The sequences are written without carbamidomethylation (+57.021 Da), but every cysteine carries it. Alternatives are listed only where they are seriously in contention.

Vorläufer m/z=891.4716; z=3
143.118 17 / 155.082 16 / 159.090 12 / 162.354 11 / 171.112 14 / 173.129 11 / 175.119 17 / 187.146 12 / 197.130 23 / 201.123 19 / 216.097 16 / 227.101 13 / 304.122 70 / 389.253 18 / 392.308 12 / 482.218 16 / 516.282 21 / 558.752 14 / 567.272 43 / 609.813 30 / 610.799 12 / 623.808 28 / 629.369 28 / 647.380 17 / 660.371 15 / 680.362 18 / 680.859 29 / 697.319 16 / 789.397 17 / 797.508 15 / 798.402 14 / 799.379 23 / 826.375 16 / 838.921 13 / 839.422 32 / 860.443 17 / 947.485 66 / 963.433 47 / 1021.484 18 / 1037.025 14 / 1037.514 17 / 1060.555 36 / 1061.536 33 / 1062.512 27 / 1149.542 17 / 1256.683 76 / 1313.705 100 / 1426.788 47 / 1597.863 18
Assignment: QRGPEEEHLGILGPVISAEVGDTIR, probability 99%
Molecular formula: C115H190N34O39
Bonds covered: 14 of 24
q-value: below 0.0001
Taxon: Bos taurus
Observed mass: 2671.393 Da
Order taken from the database: Q1-E6, L9-G10, P14-V15, V20-D22, T23-I24
Matched peaks: 143.12 -> int LG-28; 155.08 -> int GP; 171.11 -> int LG; 173.13 -> int IS-28; 175.12 -> y1; 197.13 -> int PV; 201.12 -> int IS; 227.10 -> int PE; 389.25 -> y3; 482.22 -> b8^2; 558.75 -> b10-17^2; 567.27 -> b10^2; 623.81 -> b11^2; 660.37 -> y6; 680.36 -> b12^2; 680.86 -> b12^2+i; 697.32 -> b6; 789.40 -> y7; 798.40 -> b15-17^2; 826.38 -> b7; 860.44 -> y8; 947.49 -> y9; 963.43 -> b8; 1060.56 -> y10; 1256.68 -> y12; 1313.71 -> y13; 1426.79 -> y14

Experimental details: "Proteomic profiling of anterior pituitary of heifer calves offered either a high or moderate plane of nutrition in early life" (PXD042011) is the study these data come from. Sample: Bos taurus. Sample details: material: anterior pituitary; time: 21 weeks of age. Peptides were produced with trypsin as the protease. Acquisition: HCD on Q Exactive HF.